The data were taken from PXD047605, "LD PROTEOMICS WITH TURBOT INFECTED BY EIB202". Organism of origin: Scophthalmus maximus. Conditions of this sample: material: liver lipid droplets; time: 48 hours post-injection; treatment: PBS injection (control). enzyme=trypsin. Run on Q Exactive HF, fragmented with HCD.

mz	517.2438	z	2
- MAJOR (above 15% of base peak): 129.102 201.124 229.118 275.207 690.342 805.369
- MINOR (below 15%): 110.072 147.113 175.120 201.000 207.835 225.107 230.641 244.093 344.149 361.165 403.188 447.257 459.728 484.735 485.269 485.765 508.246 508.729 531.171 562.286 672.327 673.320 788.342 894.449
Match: DLDQDGDKK
How sure: 0.99
Modified residues: none
Formula: C41H68N12O19
Precursor error: +0.7 ppm
Explained intensity: 85%
Cleavages seen: 7 of 8
Measured neutral mass: 1032.473 Da
Residues the ladder does not order: G6-D7
Peak annotations: 201.124 [a2], 805.369 [y7], 129.102 [y1-H2O], 229.118 [b2], 275.207 [y2], 690.342 [y6], 562.286 [y5], 147.113 [y1], 447.257 [y4], 459.728 [y8 2+], 673.320 [y6-NH3], 344.149 [b3], 403.188 [y7 2+], 788.342 [y7-NH3], 508.729 [prec-NH3 2+], 508.246 [prec-H2O 2+], 672.327 [y6-H2O], 244.093 [DQ internal]